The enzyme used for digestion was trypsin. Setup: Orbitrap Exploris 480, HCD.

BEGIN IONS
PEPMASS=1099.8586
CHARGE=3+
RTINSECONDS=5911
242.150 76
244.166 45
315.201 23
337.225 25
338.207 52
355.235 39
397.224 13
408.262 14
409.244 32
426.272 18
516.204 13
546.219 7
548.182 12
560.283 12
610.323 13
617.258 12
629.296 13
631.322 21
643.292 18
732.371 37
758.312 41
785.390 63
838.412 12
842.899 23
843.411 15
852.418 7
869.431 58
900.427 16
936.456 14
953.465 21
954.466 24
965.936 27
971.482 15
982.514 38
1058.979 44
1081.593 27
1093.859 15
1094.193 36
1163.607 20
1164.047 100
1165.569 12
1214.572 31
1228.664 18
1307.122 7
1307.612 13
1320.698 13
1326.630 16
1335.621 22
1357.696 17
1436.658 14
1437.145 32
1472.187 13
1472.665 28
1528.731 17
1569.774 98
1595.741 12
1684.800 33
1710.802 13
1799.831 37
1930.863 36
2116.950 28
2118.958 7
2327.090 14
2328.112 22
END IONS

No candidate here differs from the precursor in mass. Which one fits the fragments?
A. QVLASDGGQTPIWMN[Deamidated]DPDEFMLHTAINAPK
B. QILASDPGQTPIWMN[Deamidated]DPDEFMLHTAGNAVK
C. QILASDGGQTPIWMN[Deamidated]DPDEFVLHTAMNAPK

C, namely QILASDGGQTPIWMN[Deamidated]DPDEFVLHTAMNAPK.

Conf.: 99%
Peak annotations:
  1164.05 y20^2+
  1569.77 y14
  242.15 b2
  785.39 y14^2+
  869.43 y8
  338.21 b3-NH3
  244.17 y2
  1058.98 y18^2+
  355.24 b3
  982.51 y9
  1799.83 y16
  732.37 y7
  1094.19 precursor-NH3^3+
  1930.86 y17
  1684.80 y15
  409.24 b4-NH3
  1214.57 y21^2+
  2116.95 y18
  1081.59 y10
  965.94 y17^2+
  337.23 b3-H2O
  954.47 b10-H2O iso1
  315.20 y3
  842.90 y15^2+
  2328.11 y20 iso1
  1335.62 y24^2+
  631.32 y6
  953.47 b10-H2O
  1163.61 b12-H2O
  426.27 b4
  1228.66 y11
  643.29 int(PIWMN[Deamidated])
  1357.70 y12
  1326.63 y24-H2O^2+
  900.43 y16^2+
  971.48 b10
  1093.86 precursor-H2O^3+
  1436.66 y26^2+
  408.26 b4-H2O
  2327.09 y20
  1472.19 y27^2+
  610.32 b6-H2O
  397.22 int(PIW)
  1595.74 b15-H2O
  548.18 int(WMN[Deamidated]D)
  560.28 y5
  852.42 b9-H2O
  1307.12 y23^2+